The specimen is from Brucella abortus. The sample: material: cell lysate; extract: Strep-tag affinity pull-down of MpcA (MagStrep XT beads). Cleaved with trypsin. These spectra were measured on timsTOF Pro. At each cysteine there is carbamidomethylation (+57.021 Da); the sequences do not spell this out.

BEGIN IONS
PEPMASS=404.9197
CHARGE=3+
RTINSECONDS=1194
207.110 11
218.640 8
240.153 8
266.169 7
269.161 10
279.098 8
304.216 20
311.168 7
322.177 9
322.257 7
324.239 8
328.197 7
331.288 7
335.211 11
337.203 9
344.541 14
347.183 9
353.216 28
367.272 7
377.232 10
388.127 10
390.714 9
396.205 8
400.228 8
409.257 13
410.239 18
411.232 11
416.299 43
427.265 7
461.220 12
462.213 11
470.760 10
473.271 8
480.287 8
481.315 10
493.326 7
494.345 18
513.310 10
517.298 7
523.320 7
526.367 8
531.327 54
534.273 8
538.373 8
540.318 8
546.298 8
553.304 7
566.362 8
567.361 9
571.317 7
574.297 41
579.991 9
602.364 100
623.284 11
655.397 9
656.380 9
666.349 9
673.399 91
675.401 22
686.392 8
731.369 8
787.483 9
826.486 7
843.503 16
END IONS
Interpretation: QKLGLAADLKR
Match confidence: confident
PTMs: none | Calculated monoisotopic mass: 1211.7350 Da | Error: +1.9 ppm | Bond coverage: 6 of 10 | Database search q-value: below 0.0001 | Protein match: Chaperone protein ClpB (clpB, Q57B27) | Protein positions: 468-478 | Protein's organism: Brucella abortus | Precursor neutral mass: 1211.737 Da | Stretches of unproven order: Q1-L3, L9-R11
Fragment matches: 266.169 is y4^2, 328.197 is y6-18^2, 337.203 is y6^2, 353.216 is b3-17, 390.714 is b8-17^2, 409.257 is b4-18, 410.239 is b4-17, 416.299 is y3, 427.265 is b4, 513.310 is y4-18, 523.320 is b5-17, 531.327 is y4, 602.364 is y5, 655.397 is y6-18, 656.380 is y6-17, 673.399 is y6, 826.486 is y8-17, 843.503 is y8